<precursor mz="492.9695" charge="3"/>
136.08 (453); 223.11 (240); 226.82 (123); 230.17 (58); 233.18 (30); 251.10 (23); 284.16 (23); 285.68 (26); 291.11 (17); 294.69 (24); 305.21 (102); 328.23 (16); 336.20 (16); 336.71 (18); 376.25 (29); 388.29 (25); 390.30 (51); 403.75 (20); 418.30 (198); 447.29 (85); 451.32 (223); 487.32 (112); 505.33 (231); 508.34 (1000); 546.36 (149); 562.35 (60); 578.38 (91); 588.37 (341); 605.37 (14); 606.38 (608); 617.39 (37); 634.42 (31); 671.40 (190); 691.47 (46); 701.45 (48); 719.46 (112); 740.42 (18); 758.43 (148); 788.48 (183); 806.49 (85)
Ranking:
- (+304.21)-LSTISYGK(+304.21), probability 99%
PTMs: a TMTpro tag on the N-terminus and a TMTpro tag on K8
Matched intensity: 85%
Protein's organism: Bdellovibrio bacteriovorus
Order not fixed by the main ion series: none
Peak annotations: Y immonium 136.08 | internal SY-CO 223.11 | internal SY 251.10 | tag ion 305.21 | y3++ 336.20 | a1 390.30 | b1 418.30 | y1 451.32 | b2-H2O 487.32 | b2 505.33 | y2 508.34 | a3 578.38 | b3-H2O 588.37 | b3 606.38 | y3 671.40 | a4 691.47 | b4-H2O 701.45 | b4 719.46 | y4-H2O 740.42 | y4 758.43 | b5-H2O 788.48 | b5 806.49

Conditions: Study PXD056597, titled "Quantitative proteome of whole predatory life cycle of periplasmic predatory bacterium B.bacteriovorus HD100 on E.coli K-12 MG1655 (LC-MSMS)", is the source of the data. organism=Bdellovibrio bacteriovorus HD100. The sample: strain: HD100 and K-12 MG1655; material: cell pellet; genotype: wild type; medium: Ca/HEPES buffer. Enzymatic digestion was performed using trypsin. Spectra from Orbitrap Fusion Lumos.